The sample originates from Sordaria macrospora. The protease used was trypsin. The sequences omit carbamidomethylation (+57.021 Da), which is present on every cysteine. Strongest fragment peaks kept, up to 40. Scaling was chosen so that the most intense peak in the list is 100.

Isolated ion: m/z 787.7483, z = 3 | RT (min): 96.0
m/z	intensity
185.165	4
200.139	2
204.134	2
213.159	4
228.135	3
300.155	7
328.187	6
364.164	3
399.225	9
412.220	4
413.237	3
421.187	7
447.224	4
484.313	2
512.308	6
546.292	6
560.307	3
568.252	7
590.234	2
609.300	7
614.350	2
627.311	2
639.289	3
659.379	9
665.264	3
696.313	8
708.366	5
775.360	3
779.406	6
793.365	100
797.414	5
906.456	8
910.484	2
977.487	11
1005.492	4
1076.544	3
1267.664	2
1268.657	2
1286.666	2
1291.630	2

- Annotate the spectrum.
  204.134 y_2, 364.164 y_3, 421.187 y_4, 568.252 y_5, 639.289 y_6, 696.313 y_7, 793.365 y_8, 906.456 y_9, 977.487 y_10, 1076.544 y_11, 1291.630 y_14, 213.159 b_2, 328.187 b_3, 399.225 b_4, 512.308 b_5, 659.379 b_6, 609.300 y_13-NH3++, 1267.664 b_13-H2O, 1268.657 b_13-NH3, 185.165 a_2, 484.313 a_5, 200.139 int(VQ-CO), 228.135 int(VQ), 300.155 int(LDA), 412.220 int(PSVQ), 413.237 int(LDAL), 447.224 int(DALF), 590.234 int(PGAFGC)

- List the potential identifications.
  VLDALFPSVQGGTVAIPGAFGCGK
Estimated confidence: almost certain
Next best: none found

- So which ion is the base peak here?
  Ion y_8 is the peak at m/z 793.365: the last 8 residues (PGAFGCGK), charge 1+.